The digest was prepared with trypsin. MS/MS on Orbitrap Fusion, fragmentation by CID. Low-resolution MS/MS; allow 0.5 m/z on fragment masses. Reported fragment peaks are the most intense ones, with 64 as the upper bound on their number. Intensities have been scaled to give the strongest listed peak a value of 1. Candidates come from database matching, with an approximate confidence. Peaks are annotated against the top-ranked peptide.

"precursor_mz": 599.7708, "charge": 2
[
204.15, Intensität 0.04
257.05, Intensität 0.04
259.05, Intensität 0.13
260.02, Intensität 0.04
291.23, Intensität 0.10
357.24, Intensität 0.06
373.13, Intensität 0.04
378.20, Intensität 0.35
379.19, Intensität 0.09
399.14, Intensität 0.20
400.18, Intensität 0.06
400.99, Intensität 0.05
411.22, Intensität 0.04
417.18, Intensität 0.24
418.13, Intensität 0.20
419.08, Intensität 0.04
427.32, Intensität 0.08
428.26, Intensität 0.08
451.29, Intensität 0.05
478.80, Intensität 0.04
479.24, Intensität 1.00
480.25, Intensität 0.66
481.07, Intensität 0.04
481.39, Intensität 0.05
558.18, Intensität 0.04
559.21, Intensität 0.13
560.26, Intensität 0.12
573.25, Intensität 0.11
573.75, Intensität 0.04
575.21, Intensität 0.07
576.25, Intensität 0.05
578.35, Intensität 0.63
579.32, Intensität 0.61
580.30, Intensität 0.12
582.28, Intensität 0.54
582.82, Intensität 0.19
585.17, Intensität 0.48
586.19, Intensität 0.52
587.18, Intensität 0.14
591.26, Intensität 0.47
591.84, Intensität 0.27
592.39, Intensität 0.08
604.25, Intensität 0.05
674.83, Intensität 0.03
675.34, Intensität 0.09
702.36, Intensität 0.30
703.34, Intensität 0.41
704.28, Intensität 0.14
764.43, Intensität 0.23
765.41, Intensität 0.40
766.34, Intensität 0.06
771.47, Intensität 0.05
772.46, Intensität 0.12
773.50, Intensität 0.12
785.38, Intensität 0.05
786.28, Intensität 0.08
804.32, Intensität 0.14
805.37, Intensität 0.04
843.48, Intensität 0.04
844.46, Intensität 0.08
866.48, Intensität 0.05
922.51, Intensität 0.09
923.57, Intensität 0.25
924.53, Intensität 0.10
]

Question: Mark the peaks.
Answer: y2 = 204.15 | b2-H2O = 259.05 | y3 = 291.23 | y4 = 378.20 | y4 M+1 = 379.19 | b4-H2O = 417.18 | y5 = 479.24 | y6 = 578.35 | precursor-H2O(2+) = 591.26 | b6-H2O = 702.36 | y7 = 764.43 | y9 = 922.51

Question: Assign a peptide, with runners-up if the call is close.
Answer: EM(ox)GTWVTSSGK, confident, 99%